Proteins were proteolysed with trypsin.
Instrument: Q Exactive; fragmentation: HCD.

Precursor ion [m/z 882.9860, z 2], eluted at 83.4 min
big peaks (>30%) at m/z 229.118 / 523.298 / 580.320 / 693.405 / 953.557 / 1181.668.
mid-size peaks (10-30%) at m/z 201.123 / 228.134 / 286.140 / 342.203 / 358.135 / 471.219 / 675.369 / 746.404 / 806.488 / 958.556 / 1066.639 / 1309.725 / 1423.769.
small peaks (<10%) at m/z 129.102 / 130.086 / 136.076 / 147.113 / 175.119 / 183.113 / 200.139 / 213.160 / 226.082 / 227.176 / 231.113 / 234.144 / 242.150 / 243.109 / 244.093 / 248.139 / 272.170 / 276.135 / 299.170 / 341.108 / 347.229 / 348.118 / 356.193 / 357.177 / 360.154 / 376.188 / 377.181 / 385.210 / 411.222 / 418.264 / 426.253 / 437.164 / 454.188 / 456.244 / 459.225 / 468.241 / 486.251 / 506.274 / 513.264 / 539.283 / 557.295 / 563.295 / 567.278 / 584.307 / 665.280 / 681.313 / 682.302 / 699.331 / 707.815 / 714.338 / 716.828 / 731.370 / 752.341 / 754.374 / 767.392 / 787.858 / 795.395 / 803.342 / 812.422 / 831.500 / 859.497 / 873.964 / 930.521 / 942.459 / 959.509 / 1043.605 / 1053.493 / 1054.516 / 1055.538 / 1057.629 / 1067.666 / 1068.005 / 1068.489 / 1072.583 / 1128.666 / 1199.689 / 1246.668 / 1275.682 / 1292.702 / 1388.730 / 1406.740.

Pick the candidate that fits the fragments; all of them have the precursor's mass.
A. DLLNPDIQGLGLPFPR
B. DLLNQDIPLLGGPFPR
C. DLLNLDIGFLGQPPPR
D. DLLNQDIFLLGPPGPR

D
Matched b and y ions per candidate: 7 for A, 13 for B, 7 for C and 17 for D.

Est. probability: 0.99
Peak annotations: y6 at 580.320 | y9 at 953.557 | y5 at 523.298 | b2 at 229.118 | y7 at 693.405 | y11 at 1181.668 | a2 at 201.123 | y8 at 806.488 | y10 at 1066.639 | y13 at 1423.769 | y12 at 1309.725 | NQD internal at 358.135 | b3 at 342.203 | LNQD internal at 471.219 | LN internal at 228.134 | NQ internal at 243.109 | b6-NH3 at 682.302 | b6 at 699.331 | b5 at 584.307 | b4 at 456.244 | b5-NH3 at 567.278 | y1 at 175.119 | b7 at 812.422 | b7-NH3 at 795.395 | QD internal at 244.093 | y13-NH3 at 1406.740 | y12-NH3 at 1292.702 | y6-NH3 at 563.295 | b9-NH3 at 1055.538 | LNQ internal at 356.193 | b8-NH3 at 942.459 | y5-NH3 at 506.274 | y2 at 272.170 | LN-CO internal at 200.139 | DIF internal at 376.188 | LL internal at 227.176 | QDI internal at 357.177